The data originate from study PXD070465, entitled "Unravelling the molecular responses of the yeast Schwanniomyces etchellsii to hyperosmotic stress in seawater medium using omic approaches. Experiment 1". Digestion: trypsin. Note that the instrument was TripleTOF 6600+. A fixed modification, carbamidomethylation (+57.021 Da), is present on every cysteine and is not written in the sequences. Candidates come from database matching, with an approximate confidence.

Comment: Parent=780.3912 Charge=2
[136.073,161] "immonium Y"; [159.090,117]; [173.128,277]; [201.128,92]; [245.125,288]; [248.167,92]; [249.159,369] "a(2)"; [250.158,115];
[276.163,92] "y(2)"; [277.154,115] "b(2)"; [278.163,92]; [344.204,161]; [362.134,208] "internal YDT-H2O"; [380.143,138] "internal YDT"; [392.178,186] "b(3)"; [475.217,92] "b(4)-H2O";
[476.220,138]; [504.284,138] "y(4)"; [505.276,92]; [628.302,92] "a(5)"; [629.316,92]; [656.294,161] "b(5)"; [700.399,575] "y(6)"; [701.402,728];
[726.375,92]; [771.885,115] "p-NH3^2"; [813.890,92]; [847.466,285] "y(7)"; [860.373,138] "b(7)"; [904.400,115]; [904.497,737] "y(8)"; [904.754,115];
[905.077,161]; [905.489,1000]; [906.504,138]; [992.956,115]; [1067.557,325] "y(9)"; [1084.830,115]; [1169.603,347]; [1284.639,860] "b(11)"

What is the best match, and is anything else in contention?
LYDTYGFPVDLTR
Confidence: 99%

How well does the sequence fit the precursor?
Computed m/z 780.3907, giving +0.7 ppm error.

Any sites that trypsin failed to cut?
No.

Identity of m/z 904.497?
The peak at m/z 904.497 is y(8): the last 8 residues (GFPVDLTR), charge 1+.

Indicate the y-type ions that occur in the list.
y2, y4, y6, y7, y8 and y9.